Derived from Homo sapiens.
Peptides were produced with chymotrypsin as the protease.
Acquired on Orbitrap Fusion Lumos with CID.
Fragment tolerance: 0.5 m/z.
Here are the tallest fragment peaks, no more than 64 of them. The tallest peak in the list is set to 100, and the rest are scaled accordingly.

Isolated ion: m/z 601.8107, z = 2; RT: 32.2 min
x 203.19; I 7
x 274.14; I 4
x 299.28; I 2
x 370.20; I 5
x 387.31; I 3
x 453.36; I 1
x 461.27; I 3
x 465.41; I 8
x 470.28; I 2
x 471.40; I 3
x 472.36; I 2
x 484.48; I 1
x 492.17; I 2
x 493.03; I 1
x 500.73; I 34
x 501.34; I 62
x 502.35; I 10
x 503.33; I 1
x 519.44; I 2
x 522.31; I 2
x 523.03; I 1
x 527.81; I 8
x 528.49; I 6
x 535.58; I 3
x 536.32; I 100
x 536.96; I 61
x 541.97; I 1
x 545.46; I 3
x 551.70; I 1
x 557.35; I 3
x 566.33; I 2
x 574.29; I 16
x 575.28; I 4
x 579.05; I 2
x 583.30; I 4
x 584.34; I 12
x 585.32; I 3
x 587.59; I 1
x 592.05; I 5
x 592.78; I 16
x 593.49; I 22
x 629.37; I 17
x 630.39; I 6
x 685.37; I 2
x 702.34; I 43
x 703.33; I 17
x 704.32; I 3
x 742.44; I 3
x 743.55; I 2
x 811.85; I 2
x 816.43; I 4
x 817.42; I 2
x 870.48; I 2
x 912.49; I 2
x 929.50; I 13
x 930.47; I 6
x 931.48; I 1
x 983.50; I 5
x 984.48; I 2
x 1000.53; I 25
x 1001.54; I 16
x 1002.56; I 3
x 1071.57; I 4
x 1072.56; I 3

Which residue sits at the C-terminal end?
Residue: leucine or isoleucine (L/I).

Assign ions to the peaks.
y2 (203.19), y3 (274.14), y4 (387.31), y5 (501.34), y6 (629.37), y7 (742.44), y8 (870.48), b4 (461.27), b5 (574.29), b6 (702.34), b7 (816.43), b8 (929.50), b9 (1000.53), b5-NH3 (557.35), b6-NH3 (685.37), b9-NH3 (983.50), precursor-H2O 2+ (592.78), y5 13C (502.35), b5 13C (575.28), y6 13C (630.39), b6 13C (703.33), b7 13C (817.42), b8 13C (930.47), b9-NH3 13C (984.48), b9 13C (1001.54)

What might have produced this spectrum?
NAM[Oxidation]QLQNLAAL
Posterior probability: 99%

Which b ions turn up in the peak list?
b4, b5, b6, b7, b8 and b9.